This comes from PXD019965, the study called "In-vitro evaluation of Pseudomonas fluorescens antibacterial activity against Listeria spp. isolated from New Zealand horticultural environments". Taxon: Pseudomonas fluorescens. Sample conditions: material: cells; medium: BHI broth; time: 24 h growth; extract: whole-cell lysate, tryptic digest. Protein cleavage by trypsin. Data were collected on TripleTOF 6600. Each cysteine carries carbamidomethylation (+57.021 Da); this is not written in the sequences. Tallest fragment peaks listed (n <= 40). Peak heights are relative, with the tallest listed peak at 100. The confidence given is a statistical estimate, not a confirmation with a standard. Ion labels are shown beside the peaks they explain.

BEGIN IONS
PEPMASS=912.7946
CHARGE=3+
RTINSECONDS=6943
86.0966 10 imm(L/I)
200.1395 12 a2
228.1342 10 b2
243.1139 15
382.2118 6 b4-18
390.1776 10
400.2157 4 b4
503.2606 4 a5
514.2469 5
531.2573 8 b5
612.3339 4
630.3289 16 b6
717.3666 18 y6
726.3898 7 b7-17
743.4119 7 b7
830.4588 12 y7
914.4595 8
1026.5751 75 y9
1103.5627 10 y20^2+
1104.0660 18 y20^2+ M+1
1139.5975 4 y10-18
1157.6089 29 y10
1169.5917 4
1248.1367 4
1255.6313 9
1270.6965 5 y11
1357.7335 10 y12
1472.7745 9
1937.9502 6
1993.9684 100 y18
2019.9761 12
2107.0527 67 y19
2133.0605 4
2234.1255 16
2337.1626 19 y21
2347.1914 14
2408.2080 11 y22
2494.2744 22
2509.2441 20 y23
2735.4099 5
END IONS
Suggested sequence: NLTAMVLGTTDFDSIMPVLHAFQSK
ID confidence: very high
Mods: none | Calculated mass: 2735.3663 Da | Precursor error: -1.6 ppm | Intensity explained: 77% | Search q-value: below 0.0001 | Residues whose order the peaks leave open: N1-L2, G8-D13, P17-V18, H20-K25